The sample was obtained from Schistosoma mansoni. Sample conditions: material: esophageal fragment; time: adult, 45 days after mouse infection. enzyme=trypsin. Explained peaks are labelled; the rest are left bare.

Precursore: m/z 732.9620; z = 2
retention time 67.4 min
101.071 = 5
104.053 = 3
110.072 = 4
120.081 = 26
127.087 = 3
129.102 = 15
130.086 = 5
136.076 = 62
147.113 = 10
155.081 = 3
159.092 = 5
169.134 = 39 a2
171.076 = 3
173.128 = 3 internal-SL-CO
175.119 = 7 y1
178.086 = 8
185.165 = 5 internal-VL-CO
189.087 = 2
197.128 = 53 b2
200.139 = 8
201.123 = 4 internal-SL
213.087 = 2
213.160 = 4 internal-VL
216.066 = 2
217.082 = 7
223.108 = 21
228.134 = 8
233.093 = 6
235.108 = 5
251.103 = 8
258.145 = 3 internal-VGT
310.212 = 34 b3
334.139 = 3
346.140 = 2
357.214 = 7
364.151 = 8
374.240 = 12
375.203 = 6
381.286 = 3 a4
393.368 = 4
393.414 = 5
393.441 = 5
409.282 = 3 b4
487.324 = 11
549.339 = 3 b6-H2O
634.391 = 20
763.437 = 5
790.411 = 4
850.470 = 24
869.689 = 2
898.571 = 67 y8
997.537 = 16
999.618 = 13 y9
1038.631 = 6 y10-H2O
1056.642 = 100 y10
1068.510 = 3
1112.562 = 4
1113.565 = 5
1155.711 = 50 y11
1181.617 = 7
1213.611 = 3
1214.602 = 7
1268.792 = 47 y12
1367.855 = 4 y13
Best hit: PVLVGTPSLILISR (confidence 99%)
Modifications: none; Chemical formula: C68H121N17O18; Theoretical neutral mass: 1463.9076 Da; Precursor mass error: +1.3 ppm; Intensity explained: 54%; Cleavages seen: 7 of 13; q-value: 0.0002; Source protein: Phosphatase 2a regulatory subunit-related (A0A3Q0KJ13); Protein's organism: Schistosoma mansoni; Neutral mass: 1463.909 Da; Order not shown by the fragments: P7-S13